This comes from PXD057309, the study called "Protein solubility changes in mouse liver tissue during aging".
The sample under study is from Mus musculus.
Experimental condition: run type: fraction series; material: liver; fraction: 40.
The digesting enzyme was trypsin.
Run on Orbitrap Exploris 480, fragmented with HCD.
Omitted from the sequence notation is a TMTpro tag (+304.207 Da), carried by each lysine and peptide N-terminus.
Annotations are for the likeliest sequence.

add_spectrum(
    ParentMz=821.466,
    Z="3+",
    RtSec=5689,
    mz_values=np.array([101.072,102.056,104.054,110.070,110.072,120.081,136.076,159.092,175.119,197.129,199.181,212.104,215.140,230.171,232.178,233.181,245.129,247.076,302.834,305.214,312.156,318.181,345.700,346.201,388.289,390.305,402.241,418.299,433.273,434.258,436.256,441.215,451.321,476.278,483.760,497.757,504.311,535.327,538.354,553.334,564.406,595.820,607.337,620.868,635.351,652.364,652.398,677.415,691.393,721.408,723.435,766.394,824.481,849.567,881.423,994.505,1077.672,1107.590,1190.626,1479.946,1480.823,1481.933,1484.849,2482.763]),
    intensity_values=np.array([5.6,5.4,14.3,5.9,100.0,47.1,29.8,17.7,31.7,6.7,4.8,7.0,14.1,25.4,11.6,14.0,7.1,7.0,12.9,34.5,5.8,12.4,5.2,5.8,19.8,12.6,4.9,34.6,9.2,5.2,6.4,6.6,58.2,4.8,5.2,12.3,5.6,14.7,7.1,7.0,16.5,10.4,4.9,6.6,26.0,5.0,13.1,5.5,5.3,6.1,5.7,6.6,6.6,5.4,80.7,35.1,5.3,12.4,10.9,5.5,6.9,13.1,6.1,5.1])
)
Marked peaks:
451.321: y_1 +K
538.354: y_2 +S
652.398: y_3 +N
723.435: y_4 +A
824.481: y_5 +T
433.273: b_1 +Q
504.311: b_2 +A
635.351: b_3 +M
766.394: b_4 +M
881.423: b_5 +D
994.505: b_6 +I
1107.590: b_7 +I
1190.626: b_8-H2O
318.181: int. LFG
101.072: immonium Q
104.054: immonium M
120.081: immonium F
305.214: cleaved tag
First choice: QAMMDIITLFGLTANSK (0.99)
Molecular formula: C97[13C]14H186N22[15N]4O31S2 | Calculated monoisotopic mass: 2461.3570 Da | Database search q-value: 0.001 | Species: Mus musculus | Precursor neutral mass: 2461.376 Da